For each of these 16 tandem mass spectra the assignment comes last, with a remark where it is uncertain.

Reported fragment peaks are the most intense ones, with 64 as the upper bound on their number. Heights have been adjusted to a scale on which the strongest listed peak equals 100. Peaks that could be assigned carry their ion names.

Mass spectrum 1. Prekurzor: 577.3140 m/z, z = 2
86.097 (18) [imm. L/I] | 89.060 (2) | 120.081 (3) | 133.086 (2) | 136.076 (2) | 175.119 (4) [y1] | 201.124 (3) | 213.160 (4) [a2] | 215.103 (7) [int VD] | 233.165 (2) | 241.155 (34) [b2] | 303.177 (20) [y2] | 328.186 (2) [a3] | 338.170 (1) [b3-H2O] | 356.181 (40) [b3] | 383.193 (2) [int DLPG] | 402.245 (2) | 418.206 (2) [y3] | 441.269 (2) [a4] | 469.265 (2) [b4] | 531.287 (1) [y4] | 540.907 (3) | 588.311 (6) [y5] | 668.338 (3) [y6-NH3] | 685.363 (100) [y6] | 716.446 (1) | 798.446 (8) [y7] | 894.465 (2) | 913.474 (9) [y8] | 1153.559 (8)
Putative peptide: [Formyl]-LVDLPGLDQR
Estimated confidence: strong, 90%
Other candidates: nothing close

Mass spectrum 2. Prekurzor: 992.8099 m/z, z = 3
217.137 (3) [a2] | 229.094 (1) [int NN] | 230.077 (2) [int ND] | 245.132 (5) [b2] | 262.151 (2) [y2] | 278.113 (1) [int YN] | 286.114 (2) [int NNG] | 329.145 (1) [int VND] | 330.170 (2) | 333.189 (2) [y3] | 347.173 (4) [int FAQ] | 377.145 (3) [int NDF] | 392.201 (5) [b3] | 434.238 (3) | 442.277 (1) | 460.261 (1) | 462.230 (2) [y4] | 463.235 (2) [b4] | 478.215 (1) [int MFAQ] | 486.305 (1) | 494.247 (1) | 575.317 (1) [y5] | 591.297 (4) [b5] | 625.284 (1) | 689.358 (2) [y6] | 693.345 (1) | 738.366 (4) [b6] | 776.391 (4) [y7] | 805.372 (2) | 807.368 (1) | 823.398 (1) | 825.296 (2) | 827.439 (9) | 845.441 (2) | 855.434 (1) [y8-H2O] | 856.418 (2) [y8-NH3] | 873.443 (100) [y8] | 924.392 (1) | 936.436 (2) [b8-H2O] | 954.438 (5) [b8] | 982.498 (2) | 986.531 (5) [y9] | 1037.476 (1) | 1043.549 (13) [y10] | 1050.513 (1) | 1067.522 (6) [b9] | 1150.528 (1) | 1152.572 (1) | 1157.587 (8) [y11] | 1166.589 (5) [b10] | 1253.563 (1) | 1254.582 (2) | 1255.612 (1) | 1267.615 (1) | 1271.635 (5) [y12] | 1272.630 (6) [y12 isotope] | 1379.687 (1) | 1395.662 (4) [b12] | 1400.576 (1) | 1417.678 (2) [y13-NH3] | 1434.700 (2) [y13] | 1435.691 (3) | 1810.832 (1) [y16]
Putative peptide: LMFAQFSELVNDFYNNGLPSNLT[Formyl]ASR
Estimated confidence: strong, 85%
Other candidates: nothing close

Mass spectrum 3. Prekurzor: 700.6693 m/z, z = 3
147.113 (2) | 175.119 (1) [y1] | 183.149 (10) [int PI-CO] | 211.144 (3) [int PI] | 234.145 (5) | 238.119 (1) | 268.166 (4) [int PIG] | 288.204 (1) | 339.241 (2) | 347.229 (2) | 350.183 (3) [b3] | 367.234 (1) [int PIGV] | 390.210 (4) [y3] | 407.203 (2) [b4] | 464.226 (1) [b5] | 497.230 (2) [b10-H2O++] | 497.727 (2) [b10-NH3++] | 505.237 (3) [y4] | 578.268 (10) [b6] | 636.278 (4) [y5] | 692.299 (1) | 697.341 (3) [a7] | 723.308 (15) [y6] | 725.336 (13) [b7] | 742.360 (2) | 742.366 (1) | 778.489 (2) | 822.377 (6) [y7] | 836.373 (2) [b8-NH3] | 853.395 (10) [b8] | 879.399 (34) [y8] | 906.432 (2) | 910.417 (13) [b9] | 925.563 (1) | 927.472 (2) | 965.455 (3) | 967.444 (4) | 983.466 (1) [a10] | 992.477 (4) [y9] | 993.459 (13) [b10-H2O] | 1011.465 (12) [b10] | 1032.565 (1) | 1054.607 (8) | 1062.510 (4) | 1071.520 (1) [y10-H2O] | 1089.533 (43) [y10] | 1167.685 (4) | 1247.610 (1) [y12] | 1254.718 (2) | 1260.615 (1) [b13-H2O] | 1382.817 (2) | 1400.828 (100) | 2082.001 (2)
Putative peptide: [Formyl]-AIHGGNFQGTPIGVSMDNTR
Estimated confidence: moderate, 80%
Other candidates: nothing close

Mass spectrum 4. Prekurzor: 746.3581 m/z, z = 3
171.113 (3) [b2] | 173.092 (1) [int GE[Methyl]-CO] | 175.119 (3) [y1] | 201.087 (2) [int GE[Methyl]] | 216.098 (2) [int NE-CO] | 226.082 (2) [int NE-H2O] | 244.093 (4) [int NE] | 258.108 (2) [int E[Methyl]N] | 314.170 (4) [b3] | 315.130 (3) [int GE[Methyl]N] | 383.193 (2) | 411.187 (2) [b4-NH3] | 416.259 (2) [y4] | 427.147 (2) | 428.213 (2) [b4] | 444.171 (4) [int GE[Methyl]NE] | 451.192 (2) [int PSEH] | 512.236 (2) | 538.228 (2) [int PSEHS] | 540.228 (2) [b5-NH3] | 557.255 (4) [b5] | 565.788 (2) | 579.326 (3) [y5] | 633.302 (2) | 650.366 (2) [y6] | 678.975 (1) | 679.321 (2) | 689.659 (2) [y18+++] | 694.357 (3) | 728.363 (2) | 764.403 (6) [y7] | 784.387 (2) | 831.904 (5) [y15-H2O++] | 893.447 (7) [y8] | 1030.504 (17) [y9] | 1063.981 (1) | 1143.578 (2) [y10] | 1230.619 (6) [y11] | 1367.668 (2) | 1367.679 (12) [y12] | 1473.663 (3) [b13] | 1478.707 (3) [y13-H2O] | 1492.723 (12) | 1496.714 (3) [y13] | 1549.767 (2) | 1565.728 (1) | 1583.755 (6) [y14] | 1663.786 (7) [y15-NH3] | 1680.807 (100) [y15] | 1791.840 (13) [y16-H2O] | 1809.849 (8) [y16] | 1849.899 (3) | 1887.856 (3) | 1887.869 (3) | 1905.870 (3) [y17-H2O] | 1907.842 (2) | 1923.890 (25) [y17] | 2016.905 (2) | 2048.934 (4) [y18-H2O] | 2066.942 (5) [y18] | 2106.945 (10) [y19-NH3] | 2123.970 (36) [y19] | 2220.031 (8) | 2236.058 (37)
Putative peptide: IGE[Methyl]NEPSEHSIHENAYGLAR
Estimated confidence: strong, 90%
Other candidates: nothing close

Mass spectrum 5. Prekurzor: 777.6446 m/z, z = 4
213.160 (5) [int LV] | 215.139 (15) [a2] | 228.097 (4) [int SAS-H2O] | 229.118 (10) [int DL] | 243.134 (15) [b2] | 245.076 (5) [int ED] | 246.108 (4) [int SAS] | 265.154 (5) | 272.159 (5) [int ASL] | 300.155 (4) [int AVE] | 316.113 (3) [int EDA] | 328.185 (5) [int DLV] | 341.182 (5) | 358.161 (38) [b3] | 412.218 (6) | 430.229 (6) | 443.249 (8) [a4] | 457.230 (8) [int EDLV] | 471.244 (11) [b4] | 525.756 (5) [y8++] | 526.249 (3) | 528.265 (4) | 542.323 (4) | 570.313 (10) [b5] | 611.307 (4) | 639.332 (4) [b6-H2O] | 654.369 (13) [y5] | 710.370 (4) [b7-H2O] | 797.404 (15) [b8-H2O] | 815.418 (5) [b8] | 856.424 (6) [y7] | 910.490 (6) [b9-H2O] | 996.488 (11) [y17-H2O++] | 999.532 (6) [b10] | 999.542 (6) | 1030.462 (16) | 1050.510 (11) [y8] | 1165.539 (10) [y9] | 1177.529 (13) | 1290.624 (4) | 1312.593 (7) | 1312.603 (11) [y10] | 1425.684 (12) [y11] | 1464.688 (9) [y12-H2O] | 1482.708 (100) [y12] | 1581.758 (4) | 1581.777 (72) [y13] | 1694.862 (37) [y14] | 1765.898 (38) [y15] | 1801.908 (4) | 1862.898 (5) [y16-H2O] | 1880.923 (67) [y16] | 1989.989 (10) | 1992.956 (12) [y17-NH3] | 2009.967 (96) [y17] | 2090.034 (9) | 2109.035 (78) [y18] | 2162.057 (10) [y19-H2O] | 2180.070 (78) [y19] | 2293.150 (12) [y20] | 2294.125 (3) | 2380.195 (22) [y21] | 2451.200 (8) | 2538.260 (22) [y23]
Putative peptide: IEDLVSASLAVEDALVGLFDH[Carbamidomethyl]SDHTLQR
Estimated confidence: moderate, 70%
Other candidates: nothing close

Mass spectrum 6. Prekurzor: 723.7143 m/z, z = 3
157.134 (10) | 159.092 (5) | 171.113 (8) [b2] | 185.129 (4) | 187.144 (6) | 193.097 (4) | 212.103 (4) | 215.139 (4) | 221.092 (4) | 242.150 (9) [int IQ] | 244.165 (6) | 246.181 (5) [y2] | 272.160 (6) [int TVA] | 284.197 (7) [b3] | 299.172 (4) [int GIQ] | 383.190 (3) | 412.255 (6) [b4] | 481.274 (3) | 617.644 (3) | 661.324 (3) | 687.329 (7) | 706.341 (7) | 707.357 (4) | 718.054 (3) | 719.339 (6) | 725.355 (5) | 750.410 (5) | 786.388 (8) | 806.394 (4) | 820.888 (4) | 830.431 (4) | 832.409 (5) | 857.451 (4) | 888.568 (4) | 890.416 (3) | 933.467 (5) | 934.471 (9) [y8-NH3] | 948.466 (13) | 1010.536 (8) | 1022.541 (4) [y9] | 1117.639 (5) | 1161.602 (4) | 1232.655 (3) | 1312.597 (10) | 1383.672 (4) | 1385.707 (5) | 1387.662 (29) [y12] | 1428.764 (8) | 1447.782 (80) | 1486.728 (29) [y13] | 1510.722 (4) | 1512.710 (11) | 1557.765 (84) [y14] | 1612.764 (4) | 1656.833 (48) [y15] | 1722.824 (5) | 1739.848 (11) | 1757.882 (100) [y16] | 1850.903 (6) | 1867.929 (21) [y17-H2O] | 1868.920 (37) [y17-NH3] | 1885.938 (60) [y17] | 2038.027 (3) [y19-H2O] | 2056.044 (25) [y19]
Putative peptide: LGIQTVAVYSDADRD[Dehydrated]SLHVK
Estimated confidence: weak, 40%
Other candidates: LGIQTVAVYSDAD[Dehydrated]RDSLHVK [weak, 40%]
Too few site-determining ions to place the modification firmly.

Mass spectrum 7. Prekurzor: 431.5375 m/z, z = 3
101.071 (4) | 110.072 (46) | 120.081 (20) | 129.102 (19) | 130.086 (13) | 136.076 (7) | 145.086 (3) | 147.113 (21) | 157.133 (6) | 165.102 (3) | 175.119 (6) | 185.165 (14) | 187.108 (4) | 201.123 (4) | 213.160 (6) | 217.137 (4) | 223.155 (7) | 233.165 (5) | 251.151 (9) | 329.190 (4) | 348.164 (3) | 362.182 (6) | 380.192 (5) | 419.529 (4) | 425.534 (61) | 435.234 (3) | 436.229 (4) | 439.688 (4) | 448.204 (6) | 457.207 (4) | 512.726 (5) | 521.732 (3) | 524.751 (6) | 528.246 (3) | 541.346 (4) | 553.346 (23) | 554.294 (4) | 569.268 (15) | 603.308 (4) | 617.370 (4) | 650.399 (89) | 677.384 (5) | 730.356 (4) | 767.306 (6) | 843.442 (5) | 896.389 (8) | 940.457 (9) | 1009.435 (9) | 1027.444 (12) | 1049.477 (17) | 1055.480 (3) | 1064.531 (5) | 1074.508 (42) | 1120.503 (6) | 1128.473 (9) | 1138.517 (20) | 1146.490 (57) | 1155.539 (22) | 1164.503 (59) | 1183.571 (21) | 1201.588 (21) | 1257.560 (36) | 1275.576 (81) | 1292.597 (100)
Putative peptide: no peptide assigned

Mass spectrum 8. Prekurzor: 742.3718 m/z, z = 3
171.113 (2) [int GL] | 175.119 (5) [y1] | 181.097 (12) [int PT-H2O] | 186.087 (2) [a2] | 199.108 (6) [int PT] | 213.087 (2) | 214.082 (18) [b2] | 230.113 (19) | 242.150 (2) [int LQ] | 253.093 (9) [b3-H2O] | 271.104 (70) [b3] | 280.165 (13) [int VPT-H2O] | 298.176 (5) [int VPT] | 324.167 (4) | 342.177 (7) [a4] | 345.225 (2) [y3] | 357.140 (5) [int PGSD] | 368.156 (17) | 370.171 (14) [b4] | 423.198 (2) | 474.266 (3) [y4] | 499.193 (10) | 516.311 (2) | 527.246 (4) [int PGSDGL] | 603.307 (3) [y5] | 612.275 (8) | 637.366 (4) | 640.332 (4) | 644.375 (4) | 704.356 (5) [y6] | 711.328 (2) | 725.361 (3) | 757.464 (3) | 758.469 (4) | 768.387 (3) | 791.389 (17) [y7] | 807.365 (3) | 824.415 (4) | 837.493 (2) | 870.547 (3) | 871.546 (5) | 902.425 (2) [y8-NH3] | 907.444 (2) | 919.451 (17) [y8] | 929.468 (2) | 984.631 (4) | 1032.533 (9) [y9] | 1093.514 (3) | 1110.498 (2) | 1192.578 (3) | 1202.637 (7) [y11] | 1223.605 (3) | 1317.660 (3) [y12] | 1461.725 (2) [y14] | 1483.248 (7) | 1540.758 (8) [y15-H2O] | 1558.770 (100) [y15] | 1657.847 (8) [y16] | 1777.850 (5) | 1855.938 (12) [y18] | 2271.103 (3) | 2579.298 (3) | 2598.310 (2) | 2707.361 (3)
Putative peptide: [Formyl]-NAGVPTVPGSDGLLQSTEEAVR
Estimated confidence: strong, 90%
Other candidates: nothing close

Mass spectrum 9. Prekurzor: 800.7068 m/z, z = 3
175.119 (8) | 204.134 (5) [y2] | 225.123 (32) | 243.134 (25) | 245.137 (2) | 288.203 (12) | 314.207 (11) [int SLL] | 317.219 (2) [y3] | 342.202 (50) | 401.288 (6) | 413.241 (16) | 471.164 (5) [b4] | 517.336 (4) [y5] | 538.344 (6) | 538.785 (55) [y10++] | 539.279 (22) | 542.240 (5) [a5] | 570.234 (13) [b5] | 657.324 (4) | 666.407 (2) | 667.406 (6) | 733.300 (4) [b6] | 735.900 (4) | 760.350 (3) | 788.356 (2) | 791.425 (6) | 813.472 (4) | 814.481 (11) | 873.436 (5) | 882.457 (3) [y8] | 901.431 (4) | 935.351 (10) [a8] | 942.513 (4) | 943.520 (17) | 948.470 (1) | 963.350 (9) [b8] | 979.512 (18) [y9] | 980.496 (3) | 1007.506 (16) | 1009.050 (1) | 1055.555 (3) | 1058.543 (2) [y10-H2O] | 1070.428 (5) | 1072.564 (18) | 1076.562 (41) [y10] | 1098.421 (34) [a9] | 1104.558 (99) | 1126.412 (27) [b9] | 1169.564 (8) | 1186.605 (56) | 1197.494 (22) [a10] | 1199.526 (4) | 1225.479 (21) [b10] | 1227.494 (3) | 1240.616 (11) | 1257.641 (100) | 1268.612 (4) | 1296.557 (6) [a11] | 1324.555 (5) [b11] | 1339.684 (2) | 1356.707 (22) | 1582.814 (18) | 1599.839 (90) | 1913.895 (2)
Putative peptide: MDSHVYS[Formyl]DYVVPPSYDSLLGK
Estimated confidence: strong, 85%
Other candidates: nothing close

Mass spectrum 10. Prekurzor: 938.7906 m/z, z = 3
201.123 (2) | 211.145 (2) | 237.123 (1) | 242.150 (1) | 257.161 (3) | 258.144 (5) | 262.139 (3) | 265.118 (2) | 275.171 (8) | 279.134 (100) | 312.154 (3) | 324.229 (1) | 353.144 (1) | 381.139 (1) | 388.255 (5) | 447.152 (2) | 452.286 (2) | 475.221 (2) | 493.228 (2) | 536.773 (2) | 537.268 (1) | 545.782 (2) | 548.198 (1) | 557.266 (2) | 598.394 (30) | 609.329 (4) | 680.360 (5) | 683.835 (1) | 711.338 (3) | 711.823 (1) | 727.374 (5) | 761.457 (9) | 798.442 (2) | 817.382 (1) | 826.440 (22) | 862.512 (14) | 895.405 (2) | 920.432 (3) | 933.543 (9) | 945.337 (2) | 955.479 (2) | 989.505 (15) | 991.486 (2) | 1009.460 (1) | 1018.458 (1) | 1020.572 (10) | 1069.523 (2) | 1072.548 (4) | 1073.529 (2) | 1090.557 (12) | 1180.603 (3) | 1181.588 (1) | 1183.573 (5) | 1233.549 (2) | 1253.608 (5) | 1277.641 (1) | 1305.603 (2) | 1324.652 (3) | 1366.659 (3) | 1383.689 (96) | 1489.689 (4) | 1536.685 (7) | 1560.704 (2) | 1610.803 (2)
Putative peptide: no confident match

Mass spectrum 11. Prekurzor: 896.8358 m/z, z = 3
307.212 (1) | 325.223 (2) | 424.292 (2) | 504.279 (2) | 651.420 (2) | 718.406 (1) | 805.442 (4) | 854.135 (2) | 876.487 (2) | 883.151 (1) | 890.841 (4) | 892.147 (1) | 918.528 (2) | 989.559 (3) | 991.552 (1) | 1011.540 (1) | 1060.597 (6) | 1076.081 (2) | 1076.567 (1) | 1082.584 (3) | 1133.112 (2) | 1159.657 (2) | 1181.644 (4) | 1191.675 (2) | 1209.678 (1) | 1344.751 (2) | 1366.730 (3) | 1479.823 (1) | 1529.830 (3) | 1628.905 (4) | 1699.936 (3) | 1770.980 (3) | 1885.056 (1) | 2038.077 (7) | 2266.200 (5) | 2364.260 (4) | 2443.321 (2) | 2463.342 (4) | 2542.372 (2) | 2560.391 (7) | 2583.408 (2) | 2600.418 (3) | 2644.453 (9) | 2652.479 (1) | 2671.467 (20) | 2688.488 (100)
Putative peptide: no peptide assigned

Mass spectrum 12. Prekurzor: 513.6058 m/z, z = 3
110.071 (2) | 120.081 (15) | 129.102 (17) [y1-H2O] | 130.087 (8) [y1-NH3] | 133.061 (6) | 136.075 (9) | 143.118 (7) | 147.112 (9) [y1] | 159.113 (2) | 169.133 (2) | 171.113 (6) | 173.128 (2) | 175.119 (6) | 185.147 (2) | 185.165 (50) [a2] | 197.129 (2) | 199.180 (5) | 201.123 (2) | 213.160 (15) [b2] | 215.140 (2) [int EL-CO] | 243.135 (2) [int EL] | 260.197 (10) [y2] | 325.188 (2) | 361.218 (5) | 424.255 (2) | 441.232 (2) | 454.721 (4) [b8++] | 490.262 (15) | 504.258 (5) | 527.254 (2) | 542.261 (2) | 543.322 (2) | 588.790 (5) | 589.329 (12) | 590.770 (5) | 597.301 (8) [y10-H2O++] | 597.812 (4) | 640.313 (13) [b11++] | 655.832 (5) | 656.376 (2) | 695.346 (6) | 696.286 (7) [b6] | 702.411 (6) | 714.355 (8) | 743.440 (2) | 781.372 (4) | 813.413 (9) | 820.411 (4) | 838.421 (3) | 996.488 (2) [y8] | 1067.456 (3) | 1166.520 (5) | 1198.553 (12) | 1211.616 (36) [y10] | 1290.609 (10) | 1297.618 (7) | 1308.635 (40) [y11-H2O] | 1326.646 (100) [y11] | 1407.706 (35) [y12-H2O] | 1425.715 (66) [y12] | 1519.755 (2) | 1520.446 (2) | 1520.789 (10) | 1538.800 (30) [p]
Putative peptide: LVDSKDIVELELK with a calcium ion in place of two protons (+37.947 Da) (unlocalised)
Estimated confidence: strong, 90%
Other candidates: nothing close

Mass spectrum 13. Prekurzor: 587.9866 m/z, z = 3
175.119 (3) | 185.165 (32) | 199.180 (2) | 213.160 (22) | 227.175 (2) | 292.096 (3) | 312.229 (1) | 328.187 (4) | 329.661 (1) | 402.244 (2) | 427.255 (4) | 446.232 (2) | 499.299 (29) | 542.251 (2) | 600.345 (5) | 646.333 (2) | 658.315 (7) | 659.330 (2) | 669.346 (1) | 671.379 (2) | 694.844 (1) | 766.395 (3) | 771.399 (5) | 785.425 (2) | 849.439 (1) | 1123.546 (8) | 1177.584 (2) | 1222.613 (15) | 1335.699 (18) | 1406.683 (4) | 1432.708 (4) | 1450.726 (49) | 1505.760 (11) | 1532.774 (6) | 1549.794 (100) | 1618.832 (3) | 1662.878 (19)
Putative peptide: no confident match

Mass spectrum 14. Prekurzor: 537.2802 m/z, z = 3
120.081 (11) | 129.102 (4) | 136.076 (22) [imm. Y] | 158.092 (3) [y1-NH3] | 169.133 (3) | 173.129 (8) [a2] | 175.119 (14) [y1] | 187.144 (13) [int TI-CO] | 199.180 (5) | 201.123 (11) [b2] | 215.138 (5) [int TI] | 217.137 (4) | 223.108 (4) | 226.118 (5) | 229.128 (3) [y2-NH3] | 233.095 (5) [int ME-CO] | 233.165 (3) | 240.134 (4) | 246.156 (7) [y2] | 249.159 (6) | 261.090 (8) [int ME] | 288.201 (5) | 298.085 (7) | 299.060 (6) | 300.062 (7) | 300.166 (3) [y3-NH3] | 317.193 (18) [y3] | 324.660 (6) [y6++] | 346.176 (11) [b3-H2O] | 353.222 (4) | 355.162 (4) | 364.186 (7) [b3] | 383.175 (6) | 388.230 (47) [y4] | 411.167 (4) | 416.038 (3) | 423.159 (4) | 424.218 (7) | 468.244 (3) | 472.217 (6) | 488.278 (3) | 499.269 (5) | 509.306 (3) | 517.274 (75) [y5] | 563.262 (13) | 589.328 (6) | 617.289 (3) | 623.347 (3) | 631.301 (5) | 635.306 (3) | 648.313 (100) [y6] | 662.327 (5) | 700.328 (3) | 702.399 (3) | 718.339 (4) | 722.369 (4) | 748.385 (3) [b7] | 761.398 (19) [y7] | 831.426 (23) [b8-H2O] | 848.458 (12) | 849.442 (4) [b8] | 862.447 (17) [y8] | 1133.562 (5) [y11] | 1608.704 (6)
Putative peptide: LSYLS[Formyl]GVTIMEAAAR
Estimated confidence: strong, 85%
Other candidates: nothing close

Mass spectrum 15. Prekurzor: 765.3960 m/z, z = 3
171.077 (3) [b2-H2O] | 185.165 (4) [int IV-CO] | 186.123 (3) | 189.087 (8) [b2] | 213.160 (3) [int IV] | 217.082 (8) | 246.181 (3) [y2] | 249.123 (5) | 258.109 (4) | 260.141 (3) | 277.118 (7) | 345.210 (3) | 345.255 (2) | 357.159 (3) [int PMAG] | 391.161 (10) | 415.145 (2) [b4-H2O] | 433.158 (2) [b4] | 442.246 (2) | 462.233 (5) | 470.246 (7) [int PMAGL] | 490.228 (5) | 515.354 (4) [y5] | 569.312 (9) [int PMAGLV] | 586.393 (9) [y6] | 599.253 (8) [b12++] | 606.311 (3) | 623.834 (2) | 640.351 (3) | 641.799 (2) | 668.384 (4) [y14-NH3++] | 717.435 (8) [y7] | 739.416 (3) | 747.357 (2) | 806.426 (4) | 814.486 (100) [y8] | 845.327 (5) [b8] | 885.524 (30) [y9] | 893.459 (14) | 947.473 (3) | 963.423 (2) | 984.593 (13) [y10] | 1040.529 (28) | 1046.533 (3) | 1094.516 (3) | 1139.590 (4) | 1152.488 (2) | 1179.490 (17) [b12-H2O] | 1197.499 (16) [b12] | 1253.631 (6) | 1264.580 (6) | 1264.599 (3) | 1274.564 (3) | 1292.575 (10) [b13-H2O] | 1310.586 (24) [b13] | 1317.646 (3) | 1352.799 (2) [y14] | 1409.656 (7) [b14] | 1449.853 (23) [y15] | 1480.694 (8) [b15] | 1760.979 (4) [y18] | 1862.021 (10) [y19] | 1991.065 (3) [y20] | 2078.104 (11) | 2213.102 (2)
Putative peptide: TSS[Formyl]ETSSHPPGTIVAPMAGLVVK
Estimated confidence: weak, 55%
Other candidates: TS[Formyl]SETSSHPPGTIVAPMAGLVVK [very weak, 10%]; [Formyl]-TSSETSSHPPGTIVAPMAGLVVK [very weak, 10%]; T[Formyl]SSETSSHPPGTIVAPMAGLVVK [very weak, 5%]
Too few site-determining ions to place the modification firmly.

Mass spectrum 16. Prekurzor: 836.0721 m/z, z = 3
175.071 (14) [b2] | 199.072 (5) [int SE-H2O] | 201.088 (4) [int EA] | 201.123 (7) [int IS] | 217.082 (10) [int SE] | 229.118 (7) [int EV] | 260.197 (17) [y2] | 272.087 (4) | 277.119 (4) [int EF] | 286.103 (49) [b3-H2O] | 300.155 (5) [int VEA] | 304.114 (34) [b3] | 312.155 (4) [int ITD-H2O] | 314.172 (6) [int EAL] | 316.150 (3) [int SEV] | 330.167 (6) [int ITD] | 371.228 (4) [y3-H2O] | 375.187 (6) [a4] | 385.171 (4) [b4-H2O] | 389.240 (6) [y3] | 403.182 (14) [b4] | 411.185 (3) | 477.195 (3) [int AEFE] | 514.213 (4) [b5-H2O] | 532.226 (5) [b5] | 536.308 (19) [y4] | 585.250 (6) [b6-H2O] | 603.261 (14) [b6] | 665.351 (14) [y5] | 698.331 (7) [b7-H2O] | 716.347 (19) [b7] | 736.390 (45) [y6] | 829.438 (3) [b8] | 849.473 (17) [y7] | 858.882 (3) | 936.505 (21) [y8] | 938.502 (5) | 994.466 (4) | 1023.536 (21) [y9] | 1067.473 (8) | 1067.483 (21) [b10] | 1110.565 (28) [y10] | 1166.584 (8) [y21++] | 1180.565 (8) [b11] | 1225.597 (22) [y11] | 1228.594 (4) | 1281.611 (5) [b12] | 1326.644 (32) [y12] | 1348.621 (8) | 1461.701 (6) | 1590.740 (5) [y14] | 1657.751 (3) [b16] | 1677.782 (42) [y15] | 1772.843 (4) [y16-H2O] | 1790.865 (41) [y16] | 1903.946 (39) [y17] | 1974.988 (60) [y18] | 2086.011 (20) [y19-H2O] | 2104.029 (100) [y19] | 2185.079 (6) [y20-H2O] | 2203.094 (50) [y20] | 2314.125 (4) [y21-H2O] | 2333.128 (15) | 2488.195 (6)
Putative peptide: SSEVEALISEITDSSSIAEFELK with a sodium ion in place of a proton (+21.982 Da); the site is not settled
Estimated confidence: strong, 90%
Other candidates: nothing close

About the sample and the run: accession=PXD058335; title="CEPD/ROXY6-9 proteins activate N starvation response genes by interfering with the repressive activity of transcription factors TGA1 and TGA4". Taxon: Arabidopsis thaliana. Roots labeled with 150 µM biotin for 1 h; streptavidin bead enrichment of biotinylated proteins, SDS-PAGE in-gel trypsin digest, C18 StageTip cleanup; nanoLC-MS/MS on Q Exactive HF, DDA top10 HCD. Digestion: trypsin. What were the spectra measured on? Q Exactive HF. Note that fragments of known charge are reported as if singly charged.